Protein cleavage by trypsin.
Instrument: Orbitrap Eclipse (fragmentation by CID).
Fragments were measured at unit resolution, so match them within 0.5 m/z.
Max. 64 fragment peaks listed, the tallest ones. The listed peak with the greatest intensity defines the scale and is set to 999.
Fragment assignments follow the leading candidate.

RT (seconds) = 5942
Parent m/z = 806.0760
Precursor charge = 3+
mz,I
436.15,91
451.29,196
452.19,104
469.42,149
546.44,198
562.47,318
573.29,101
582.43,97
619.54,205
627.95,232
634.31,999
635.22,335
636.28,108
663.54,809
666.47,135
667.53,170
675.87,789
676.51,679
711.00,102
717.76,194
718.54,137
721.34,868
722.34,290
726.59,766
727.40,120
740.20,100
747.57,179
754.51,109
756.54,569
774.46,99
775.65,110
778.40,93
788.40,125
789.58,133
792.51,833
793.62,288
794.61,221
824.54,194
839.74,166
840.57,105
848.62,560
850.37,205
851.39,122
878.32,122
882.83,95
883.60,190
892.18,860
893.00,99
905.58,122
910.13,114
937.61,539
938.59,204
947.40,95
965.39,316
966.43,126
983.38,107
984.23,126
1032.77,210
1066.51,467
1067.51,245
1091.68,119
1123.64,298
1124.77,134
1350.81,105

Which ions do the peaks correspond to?
y3 436.15; y5 634.31; y6 721.34; y7 850.37; y8 965.39; y9 1066.51; y12^2 740.20; b3 666.47; b5 824.54; b6 937.61; b7 1123.64; b7^2 562.47; b9 1350.81; b9^2 675.87; b10^2 726.59; b12^2 848.62; b13^2 892.18; y8-H2O 947.40; b16-H2O^2 1032.77; y5 iso1 635.22; y6 iso1 722.34; y7 iso1 851.39; b6 iso1 938.59; y8 iso1 966.43; y9 iso1 1067.51; b7 iso1 1124.77

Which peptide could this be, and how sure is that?
[TMTpro]-FTLSALWNLTDESPTTC[Carbamidomethyl]R - confident, 99%

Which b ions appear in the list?
b3, b5, b6, b7, b9, b10, b12 and b13.

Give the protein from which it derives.
Protein zyg-11 homolog B (ZYG11B, Q9C0D3), residues 516 to 533.

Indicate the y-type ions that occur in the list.
y3, y5, y6, y7, y8, y9 and y12.